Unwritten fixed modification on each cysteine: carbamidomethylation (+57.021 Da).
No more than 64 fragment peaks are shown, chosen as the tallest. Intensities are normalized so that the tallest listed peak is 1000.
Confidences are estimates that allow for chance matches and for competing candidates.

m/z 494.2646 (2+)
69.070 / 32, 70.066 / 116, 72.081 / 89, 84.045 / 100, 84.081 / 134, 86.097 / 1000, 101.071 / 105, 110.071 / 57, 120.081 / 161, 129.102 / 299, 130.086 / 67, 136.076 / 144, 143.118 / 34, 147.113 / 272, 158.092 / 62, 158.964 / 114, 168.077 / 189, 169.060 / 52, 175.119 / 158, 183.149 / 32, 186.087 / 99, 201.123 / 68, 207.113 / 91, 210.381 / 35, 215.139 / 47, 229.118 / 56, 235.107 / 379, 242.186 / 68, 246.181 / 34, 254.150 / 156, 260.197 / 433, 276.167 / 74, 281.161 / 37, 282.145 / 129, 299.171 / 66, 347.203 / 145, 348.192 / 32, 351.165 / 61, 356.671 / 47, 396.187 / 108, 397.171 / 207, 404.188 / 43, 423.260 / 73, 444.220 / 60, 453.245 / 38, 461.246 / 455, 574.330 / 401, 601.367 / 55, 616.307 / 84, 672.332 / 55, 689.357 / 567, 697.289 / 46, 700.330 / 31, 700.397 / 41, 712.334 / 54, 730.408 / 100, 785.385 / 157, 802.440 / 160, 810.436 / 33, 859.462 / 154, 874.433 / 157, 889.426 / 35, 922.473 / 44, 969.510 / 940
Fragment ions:
| m/z | ion |
|---|---|
| 175.12 | y1 |
| 276.17 | y2 |
| 347.20 | y3 |
| 461.25 | y4 |
| 574.33 | y5 |
| 689.36 | y6 |
| 802.44 | y7 |
| 859.46 | y8 |
| 186.09 | b2 |
| 299.17 | b3 |
| 444.22 | y4-NH3 |
| 672.33 | y6-NH3 |
| 168.08 | b2-H2O |
| 169.06 | b2-NH3 |
| 281.16 | b3-H2O |
| 282.15 | b3-NH3 |
| 396.19 | b4-H2O |
| 397.17 | b4-NH3 |
| 101.07 | a1 |
| 158.09 | a2 |
| 201.12 | int. ID-CO |
| 229.12 | int. ID |
| 84.05 | imm Q-NH3 |
| 86.10 | imm L/I |
Rank 1: QGIDLNATR
Assignment confidence: near certain
Modified residues: none
Formula: C40H70N14O15
Monoisotopic mass: 986.5145 Da
Precursor mass error: +0.1 ppm
Explained intensity: 48%
Taxon: Candidatus Nitrosocaldus
Neutral mass: 986.515 Da

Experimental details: Taxonomy: Candidatus Nitrosocaldus cavascurensis. Conditions of this sample: material: cell membrane fraction; medium: freshwater medium with 1 mM ammonium chloride and 1 mM pyruvate; setting: bioreactor batch culture at 68 °C, pH 7.0; extract: n-dodecyl-beta-D-maltoside solubilized membrane proteins, blue-native PAGE gel bands. Protein cleavage by trypsin. Acquired on Q Exactive HF. These are deconvoluted peaks, so an ion of higher charge, the precursor included, can appear at its 1+ m/z.